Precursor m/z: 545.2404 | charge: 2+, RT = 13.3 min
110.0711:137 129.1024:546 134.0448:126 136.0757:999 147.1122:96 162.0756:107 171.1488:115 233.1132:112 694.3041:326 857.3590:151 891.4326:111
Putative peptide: ASDKEYYVD, probability 85%
Intensity explained: 61% | Backbone bonds with an ion: 3 of 8 | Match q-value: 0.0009 | Protein: Glycosyl hydrolase, putative (AFUA_2G00680, Q4WIT8) | Residues: 197-205 | Measured neutral mass: 1088.466 Da
Fragment matches:
- y1, 134.0448
- y2, 233.1132
- b6, 694.3041
- b7, 857.3590
- imm(Y), 136.0757

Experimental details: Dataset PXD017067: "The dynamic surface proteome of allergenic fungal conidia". The peptides result from digestion with trypsin. What were the spectra measured on? Q Exactive.